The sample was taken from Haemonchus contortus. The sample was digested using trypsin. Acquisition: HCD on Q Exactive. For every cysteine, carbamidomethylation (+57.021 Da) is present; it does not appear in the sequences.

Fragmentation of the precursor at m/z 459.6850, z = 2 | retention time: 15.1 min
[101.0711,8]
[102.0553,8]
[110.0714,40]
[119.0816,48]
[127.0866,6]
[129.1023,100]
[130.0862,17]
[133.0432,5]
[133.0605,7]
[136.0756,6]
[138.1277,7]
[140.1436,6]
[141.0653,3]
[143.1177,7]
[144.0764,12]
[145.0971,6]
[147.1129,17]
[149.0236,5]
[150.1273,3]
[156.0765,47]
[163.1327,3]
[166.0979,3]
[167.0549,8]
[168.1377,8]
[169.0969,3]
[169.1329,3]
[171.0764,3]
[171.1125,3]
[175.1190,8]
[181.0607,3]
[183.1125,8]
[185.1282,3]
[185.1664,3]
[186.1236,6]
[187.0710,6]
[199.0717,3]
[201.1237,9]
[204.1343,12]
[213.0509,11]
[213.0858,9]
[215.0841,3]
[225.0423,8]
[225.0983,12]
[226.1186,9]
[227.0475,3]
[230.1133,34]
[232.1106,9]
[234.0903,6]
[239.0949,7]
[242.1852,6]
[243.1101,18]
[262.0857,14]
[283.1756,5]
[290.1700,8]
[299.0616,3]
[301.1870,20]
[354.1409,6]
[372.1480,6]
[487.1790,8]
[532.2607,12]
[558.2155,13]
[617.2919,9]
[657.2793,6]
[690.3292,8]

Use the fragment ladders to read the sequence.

Precursor record: m/z 459.6850 | charge 2+ | neutral mass 917.355 Da.

From a start of water plus a proton (19.018), the y ions read from the C-terminal end:
y1 156.0765: +137.0587 = H
y2 243.1101: +87.0336 = S
y3 372.1480: +129.0379 = E
y4 487.1790: +115.0310 = D
y5 558.2155: +71.0365 = A
y6 657.2793: +99.0638 = V
How far from the last y ion to MH+? 261.08 = a gap, perhaps C(+57.02) + T, or M(+15.99) + N

That gives [261.08 Da]VADESH; these steps do not settle the rest.

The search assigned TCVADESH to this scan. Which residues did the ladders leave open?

- TC[Carbamidomethyl]: calculated 261.078, observed 261.08
Whole peptide: calculated 917.355 Da, measured 917.355.

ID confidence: firm, 99%
What each peak is: 102.0553 imm E, 110.0714 imm H, 133.0432 imm C(cam), 156.0765 y1, 225.0983 y2-H2O, 234.0903 a2, 243.1101 y2, 262.0857 b2, 354.1409 y3-H2O, 372.1480 y3, 487.1790 y4, 558.2155 y5, 657.2793 y6